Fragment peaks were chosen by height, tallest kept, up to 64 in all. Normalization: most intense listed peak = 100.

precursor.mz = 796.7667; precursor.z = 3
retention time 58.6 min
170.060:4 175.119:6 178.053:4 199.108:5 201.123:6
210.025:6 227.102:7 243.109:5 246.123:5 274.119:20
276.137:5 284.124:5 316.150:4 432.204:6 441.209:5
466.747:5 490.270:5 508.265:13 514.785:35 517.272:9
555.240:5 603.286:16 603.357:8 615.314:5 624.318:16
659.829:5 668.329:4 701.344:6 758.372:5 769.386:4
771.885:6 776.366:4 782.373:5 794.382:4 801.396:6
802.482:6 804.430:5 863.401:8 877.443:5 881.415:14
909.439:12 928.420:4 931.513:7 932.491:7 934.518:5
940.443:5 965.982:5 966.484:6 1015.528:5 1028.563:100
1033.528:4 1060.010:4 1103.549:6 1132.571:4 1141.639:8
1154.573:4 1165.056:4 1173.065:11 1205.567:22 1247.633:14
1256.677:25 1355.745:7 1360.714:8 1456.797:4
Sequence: M[Oxidation]KTILSNQTVDIPENVDITLK, probability 90%
Error: +6.9 ppm | Share of listed intensity explained: 57% | From protein: Large ribosomal subunit protein uL6 (RPL9, P32969) | Position in protein: 1-21 | Organism: Homo sapiens | Neutral mass: 2387.278 Da | Residues whose order the peaks leave open: M1-K2, T3-I4, S6-N7, E14-K21
Assigned peaks:
m/z 931.51: y8
m/z 1028.56: y9
m/z 514.79: y9 2+
m/z 1141.64: y10
m/z 1256.68: y11
m/z 1355.75: y12
m/z 1456.80: y13
m/z 276.14: b2
m/z 490.27: b4
m/z 603.36: b5
m/z 804.43: b7
m/z 932.49: b8
m/z 466.75: b8 2+
m/z 1033.53: b9
m/z 517.27: b9 2+
m/z 1247.63: b11
m/z 624.32: b11 2+
m/z 1360.71: b12
m/z 1015.53: b9-H2O
m/z 508.27: b9-H2O 2+
m/z 615.31: b11-H2O 2+
m/z 199.11: internal-PE-CO
m/z 201.12: internal-LS
m/z 227.10: internal-PE
m/z 243.11: internal-NQ
m/z 316.15: internal-TVD
m/z 555.24: internal-PENVD
m/z 668.33: internal-PENVDI

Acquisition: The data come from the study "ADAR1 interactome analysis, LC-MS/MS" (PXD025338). Origin (species): Homo sapiens. Recorded for this sample: strain: HEK-293T; material: cells. Digestion of the proteins employed trypsin. For these measurements the instrument was Q Exactive and fragmentation was done by HCD.